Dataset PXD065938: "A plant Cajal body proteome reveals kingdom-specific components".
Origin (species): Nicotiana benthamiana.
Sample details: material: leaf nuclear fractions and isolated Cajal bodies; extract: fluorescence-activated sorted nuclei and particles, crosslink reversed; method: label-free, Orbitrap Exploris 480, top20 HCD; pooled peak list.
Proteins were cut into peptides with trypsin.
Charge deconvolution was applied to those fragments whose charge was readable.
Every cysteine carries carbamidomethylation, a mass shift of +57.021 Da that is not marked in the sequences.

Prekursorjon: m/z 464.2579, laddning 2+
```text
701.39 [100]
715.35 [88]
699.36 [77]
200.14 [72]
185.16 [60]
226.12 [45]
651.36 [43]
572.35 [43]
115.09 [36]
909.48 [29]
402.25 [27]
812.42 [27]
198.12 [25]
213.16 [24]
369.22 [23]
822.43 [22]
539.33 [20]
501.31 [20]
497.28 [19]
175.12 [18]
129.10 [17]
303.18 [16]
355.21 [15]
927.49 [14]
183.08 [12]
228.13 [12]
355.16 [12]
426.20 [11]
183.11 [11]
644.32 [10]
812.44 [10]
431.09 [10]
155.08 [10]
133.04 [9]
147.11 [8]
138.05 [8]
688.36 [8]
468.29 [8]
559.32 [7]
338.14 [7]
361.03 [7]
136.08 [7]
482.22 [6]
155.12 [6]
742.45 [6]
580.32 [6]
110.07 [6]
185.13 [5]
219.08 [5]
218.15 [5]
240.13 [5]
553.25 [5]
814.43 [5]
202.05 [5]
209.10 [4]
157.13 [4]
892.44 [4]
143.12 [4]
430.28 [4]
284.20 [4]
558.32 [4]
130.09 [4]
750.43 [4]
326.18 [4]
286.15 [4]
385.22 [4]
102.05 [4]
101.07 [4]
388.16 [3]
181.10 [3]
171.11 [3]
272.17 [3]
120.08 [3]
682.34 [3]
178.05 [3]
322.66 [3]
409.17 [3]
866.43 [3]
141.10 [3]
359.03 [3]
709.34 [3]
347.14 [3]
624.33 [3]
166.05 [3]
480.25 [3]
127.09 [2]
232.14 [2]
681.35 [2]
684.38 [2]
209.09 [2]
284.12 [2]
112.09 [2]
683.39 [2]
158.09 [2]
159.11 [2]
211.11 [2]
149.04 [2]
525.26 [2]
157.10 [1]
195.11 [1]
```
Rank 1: LVAM[Oxidation]QPPR
Reliability: confident, 99%
Mods: oxidation on M4 | Formula: C40H70N12O11S | Calculated monoisotopic mass: 926.5008 Da | Precursor mass error: +0.5 ppm | Intensity explained: 26% | Bonds covered: 7 of 7 | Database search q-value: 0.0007 | Order not fixed by the main ion series: none
Fragment assignments:
  175.12 y1
  272.17 y2
  369.22 y3
  497.28 y4
  644.32 y5
  322.66 y5++
  715.35 y6
  814.43 y7
  213.16 b2
  284.20 b3
  158.09 y1-NH3
  480.25 y4-NH3
  580.32 y5-CH4SO
  651.36 y6-CH4SO
  750.43 y7-CH4SO
  185.16 a2
  347.14 AM[Oxidation]Q internal
  101.07 imm. Q
  112.09 imm. R-NH3